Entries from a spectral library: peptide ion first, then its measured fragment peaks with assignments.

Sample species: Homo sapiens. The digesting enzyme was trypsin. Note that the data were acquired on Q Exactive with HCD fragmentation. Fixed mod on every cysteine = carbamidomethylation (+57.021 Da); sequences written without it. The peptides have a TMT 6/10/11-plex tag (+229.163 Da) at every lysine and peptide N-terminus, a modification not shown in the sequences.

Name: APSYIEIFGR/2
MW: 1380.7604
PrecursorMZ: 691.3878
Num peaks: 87
104.711 32
109.615 36
110.071 152
110.074 33
112.087 40 imm(R-NH3)
112.536 38
115.057 35
115.087 45
116.128 40
120.081 169 imm(F)
122.218 45
123.117 55
125.931 48
136.076 178 imm(Y)
139.310 39
139.706 40
142.654 40
145.297 47
149.096 72
152.896 52
156.175 46
158.093 78 y1-NH3
175.119 262 y1
176.160 94
178.184 211
178.190 999
185.092 103
186.112 59
207.130 62
209.055 58
214.430 52
215.113 108 y2-NH3
230.170 937 cleaved tag
232.140 66 y2
243.080 61
243.134 83
248.181 75
269.125 96
273.212 512 a1
284.186 73
301.207 441 b1
302.154 65
317.873 54
328.170 83
346.179 154
348.156 118 PSY internal
348.548 53
352.841 57
362.183 96 y3-NH3
376.276 102
379.209 78 y3
411.805 59
421.527 74
422.706 56
433.245 93
444.224 74
444.260 211
485.292 62 b3
491.224 462
492.293 289 y4
566.364 156
572.270 90
590.283 254 PSYIE internal
620.361 104 a4
621.334 70 y5
648.357 387 b4
673.414 66
682.386 64 precursor-H2O²⁺
715.538 61
734.420 78 y6
761.441 122 b5
852.530 148
890.483 459 b6
895.535 100
897.487 94 y7
984.514 113 y8
1003.562 85 b7
1081.568 751 y9
1138.617 59
1152.605 216
1206.618 83
1223.643 383
1225.662 71
1226.653 248
1227.654 261
1305.985 87
1326.046 68
Reliability: confident

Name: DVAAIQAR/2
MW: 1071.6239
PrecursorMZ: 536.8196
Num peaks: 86
101.071 74 imm(Q)
101.611 11
110.071 13
112.087 45 imm(R-NH3)
114.066 28
115.087 29
116.071 33
155.082 11
157.109 25 y1-H2O
157.134 15 AI-CO internal
158.093 146 y1-NH3
172.108 12 QA-CO internal
173.150 12
175.119 416 y1
176.160 13
178.189 87
182.093 15
185.129 12 AI internal
186.124 16
186.153 17
188.160 25
200.103 22 QA internal
229.130 93 y2-NH3
230.171 155 cleaved tag
242.150 86 IQ internal
246.157 68 y2
248.181 79
256.166 15 AAI internal
258.109 11
269.161 11
273.213 71
286.140 23
293.674 19
296.172 16
297.156 26
299.062 12
300.063 13
313.188 32 AIQ internal
315.167 11
327.239 17
339.178 73
340.162 86
345.198 312 b1
350.216 23
355.234 17 VAAI internal
357.177 18
357.189 76 y3-NH3
374.215 46 y3
384.225 20 AAIQ internal
416.272 81 a2
428.214 31
429.212 14
431.225 23
432.222 12
444.267 143 b2
453.246 11
470.272 25 y4-NH3
487.303 38 y4
513.304 11
515.304 339 b3
527.815 41 precursor-H2O²⁺
528.307 15 precursor-NH3²⁺
541.306 15 y5-NH3
544.309 12
558.341 113 y5
586.341 999 b4
629.374 180 y6
671.431 61 a5
699.426 429 b5
711.416 11 y7-NH3
716.452 38
728.443 542 y7
738.426 22
799.488 37 a6
825.458 12
826.443 18
827.484 171 b6
843.470 157
896.496 10
897.480 44
898.521 38 b7
900.492 31
914.507 577
916.528 26
917.516 316
943.500 10
Reliability: confident

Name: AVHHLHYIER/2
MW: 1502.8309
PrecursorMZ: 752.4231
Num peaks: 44
103.019 24
103.772 23
106.990 28
107.418 36
109.704 29
110.071 61 imm(H)
112.477 30
113.804 34
113.961 30
114.120 28
118.926 32
132.980 32
150.699 41
170.874 42
175.119 76 y1
178.183 97
178.190 999
180.648 45
181.838 38
183.825 45
201.656 55
203.604 42
230.170 84 cleaved tag
232.977 47
263.628 42
268.164 43
269.123 62
301.207 142 b1
372.281 58 a2
398.630 50
400.276 83 b2
414.212 62 LHY internal
448.438 47
506.261 57
537.335 129 b3
676.988 52
717.369 62 y5
739.487 50
755.575 52
787.480 64 b5
967.510 70 y7
1348.726 93
1454.898 57
1484.466 51
Reliability: confident